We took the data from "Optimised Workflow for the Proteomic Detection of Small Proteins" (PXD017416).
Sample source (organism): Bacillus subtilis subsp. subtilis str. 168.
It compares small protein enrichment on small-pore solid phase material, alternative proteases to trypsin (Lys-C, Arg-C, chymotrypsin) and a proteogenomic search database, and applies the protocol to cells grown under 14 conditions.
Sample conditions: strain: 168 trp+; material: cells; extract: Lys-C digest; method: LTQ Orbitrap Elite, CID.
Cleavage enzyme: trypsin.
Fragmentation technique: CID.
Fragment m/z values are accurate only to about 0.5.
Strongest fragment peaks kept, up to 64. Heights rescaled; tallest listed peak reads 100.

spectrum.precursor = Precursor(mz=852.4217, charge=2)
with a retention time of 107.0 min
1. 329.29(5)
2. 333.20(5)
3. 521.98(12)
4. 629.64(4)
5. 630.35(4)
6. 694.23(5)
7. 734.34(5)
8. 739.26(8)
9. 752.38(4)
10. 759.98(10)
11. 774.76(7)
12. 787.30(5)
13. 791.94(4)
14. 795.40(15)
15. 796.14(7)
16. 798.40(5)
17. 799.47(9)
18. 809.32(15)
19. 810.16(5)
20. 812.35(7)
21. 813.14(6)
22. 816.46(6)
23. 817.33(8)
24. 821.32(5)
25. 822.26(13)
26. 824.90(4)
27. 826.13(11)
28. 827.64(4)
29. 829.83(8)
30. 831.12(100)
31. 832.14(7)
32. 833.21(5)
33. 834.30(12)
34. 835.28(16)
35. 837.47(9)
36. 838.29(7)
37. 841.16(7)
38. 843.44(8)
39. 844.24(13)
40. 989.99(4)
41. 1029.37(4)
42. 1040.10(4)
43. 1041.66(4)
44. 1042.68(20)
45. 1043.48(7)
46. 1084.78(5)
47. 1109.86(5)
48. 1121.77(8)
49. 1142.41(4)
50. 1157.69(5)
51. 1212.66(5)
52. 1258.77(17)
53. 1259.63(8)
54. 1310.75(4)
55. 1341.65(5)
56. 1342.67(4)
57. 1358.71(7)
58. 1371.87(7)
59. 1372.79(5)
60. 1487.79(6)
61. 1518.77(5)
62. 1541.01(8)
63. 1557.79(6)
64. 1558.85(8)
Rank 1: [+43.0058]-AAFITDFRYTEQAK
Estimated confidence: fairly high, 90%
Alternatives: n/a
Molecular formula: C77H114N20O24
Error: -1.5 ppm
Intensity explained: 33%
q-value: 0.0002
Protein match: Uncharacterized peptidase YqhT (yqhT, P54518)
Taxon: Bacillus subtilis
Measured neutral mass: 1702.829 Da
Annotated peaks:
329.29  y3-17
333.20  b3
521.98  y8^2
739.26  y6
759.98  y12^2
795.40  y13^2
809.32  b7
810.16  b7 isotope
843.44  parent-18^2
1042.68  y8
1043.48  y8 isotope
1157.69  y9
1212.66  b10-17
1258.77  y10
1259.63  y10 isotope
1341.65  b11-17
1342.67  b11-17 isotope
1358.71  b11
1371.87  y11
1372.79  y11 isotope
1518.77  y12
1557.79  b13